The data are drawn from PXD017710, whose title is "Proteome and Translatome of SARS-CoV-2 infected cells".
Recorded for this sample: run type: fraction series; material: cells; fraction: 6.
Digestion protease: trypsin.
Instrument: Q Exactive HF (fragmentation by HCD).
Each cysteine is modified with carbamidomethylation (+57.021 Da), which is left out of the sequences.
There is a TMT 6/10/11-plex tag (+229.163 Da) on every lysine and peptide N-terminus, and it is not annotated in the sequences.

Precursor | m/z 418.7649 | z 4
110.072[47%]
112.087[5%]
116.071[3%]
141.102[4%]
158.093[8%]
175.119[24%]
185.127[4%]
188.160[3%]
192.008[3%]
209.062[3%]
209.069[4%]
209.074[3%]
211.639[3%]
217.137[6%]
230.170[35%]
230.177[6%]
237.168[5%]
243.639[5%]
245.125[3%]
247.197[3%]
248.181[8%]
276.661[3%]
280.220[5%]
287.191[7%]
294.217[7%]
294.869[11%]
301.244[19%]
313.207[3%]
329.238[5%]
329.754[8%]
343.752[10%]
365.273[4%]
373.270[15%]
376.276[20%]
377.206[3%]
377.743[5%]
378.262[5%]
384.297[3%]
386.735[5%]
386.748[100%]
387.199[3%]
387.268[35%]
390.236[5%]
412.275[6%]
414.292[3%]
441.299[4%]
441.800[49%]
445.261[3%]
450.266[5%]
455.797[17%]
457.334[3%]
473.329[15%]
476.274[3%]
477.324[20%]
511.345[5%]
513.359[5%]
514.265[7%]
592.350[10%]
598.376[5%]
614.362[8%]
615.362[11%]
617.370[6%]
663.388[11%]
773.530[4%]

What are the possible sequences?
KVSHVADTK (confidence 0.99)

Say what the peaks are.
110.072 [immonium H], 230.170 [intact tag], 294.217 [b1^2], 343.752 [b2^2], 376.276 [y1], 378.262 [b3-H2O^2], 387.268 [b3^2], 450.266 [y6^2], 455.797 [b4^2], 477.324 [y2], 592.350 [y3], 663.388 [y4], 773.530 [b3]

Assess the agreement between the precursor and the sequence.
theoretical_mz=418.7645; error=+1.0 ppm.

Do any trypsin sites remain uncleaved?
The number of missed sites is 1: after K1.

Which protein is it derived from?
Melanoma-associated antigen D2 (MAGED2, Q9UNF1), residues 125 to 133.

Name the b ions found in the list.
b1, b2, b3 and b4.